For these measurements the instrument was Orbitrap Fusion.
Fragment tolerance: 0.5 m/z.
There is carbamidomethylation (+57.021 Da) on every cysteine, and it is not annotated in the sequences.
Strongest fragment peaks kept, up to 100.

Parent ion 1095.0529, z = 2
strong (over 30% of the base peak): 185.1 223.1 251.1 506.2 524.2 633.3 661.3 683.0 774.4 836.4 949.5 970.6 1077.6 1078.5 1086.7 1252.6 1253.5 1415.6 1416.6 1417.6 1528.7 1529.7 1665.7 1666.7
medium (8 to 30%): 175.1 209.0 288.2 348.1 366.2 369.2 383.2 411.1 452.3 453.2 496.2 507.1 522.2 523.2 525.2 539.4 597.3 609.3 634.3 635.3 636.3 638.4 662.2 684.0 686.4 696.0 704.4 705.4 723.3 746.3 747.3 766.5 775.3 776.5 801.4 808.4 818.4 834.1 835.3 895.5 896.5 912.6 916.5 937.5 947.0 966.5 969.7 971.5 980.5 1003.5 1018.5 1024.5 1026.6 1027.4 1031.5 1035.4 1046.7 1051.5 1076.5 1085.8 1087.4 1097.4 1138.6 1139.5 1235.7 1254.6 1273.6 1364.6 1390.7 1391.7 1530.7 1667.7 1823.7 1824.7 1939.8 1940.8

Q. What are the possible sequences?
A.
#1 HIDSAHLYNNEEQVGLAIR[Label:13C(6)15N(4)] - almost certain, 99%

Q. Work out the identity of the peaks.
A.
mz,ion
185.1,y1
223.1,a2
251.1,b2
348.1,b3-18
366.2,b3
369.2,y3
453.2,b4
496.2,a5
506.2,b5-18
507.1,b5-18 13C
524.2,b5
539.4,y5
633.3,a6
638.4,y6
661.3,b6
662.2,b6 13C
746.3,a7
766.5,y7
774.4,b7
775.3,b7 13C
895.5,y8
912.6,y16^2
937.5,b8
1024.5,y9
1026.6,y18^2
1051.5,b9
1138.6,y10
1139.5,y10 13C
1252.6,y11
1253.5,y11 13C
1415.6,y12
1416.6,y12 13C
1528.7,y13
1529.7,y13 13C
1665.7,y14
1666.7,y14 13C

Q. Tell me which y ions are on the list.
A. y1, y3, y5, y6, y7, y8, y9, y10, y11, y12, y13, y14, y16 and y18.

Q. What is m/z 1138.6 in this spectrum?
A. Identity of m/z 1138.6: y10 - the last 10 residues (NEEQVGLAIR), charge 1+.

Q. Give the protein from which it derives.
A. Aldo-keto reductase family 1 member C1 (AKR1C1, Q04828), residues 48 to 66; it is shared, with other genes numbering 1.

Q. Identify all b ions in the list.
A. b2, b3, b4, b5, b6, b7, b8 and b9.